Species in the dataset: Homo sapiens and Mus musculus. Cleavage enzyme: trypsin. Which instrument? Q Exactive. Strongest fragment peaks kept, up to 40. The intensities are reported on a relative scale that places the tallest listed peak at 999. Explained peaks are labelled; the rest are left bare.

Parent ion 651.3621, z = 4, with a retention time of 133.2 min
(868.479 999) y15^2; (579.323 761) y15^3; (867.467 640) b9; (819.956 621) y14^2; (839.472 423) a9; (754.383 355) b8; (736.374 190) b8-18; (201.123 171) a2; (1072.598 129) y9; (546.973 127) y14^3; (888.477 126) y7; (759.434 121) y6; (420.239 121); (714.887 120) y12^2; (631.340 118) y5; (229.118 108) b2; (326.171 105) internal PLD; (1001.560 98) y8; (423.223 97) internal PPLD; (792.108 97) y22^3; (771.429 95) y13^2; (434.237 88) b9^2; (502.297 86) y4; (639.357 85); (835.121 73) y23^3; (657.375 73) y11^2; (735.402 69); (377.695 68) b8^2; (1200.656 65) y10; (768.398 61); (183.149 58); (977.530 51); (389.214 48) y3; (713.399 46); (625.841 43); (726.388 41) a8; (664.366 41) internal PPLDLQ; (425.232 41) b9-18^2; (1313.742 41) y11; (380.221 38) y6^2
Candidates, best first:
1. VEGRPGASLPPLDLQALEKELVDR, 0.99
Molecular formula: C114H192N32O37 | Calculated mass: 2601.4126 Da | Precursor error: +2.6 ppm | Explained intensity: 92% | Protein match: Pyruvate carboxylase, mitochondrial (PC, P11498) | Location: 974-997 | Protein's organism: Homo sapiens | Neutral mass: 2601.419 Da